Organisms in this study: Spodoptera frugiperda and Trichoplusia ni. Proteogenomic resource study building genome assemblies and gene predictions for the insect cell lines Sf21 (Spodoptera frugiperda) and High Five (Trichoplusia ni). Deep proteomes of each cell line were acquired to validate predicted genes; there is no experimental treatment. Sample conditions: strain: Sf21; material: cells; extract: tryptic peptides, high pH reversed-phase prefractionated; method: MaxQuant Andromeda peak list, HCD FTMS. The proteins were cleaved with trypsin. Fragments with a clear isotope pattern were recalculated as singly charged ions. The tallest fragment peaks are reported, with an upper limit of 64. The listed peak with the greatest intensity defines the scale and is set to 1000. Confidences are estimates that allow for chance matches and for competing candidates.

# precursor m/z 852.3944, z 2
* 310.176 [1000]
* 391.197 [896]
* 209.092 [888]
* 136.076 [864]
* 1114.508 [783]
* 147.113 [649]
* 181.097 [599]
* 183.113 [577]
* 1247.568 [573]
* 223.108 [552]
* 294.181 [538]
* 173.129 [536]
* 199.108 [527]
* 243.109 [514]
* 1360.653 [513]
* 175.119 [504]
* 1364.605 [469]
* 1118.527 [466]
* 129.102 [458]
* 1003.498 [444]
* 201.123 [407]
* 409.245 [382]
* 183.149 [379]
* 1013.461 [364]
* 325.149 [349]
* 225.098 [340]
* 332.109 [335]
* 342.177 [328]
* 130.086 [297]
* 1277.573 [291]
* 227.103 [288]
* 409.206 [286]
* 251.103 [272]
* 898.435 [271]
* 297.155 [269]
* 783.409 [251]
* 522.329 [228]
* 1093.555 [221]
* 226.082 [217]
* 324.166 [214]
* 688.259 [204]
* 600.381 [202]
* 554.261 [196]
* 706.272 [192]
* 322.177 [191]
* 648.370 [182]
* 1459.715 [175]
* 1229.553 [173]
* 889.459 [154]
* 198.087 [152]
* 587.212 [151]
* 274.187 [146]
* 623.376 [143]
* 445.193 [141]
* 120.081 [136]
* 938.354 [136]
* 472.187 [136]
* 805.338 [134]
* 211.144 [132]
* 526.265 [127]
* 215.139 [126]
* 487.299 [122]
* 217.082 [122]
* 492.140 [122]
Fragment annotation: 147.11 is y1; 310.18 is y2; 409.25 is y3; 522.33 is y4; 623.38 is y5; 783.41 is y6; 898.44 is y7; 1013.46 is y8; 1114.51 is y9; 1277.57 is y10; 1364.61 is y11; 227.10 is b2; 129.10 is y1-H2O; 130.09 is y1-NH3; 209.09 is b2-H2O; 322.18 is b3-H2O; 409.21 is b4-H2O; 199.11 is a2; 332.11 is TDD internal; 492.14 is TDDC[Carbamidomethyl] internal; 136.08 is immonium Y
First choice: EPISYTDDC[Carbamidomethyl]TLVYK, confident, 99%
PTMs: carbamidomethylation on C9
Explained intensity: 41%
Cleavages seen: 12 of 13
Source protein: Nuclear cap-binding protein subunit 3 (LOC118266595, A0A9R0D0F9)
Residues: 21-34
Observed mass: 1702.774 Da
Order taken from the database: E1-P2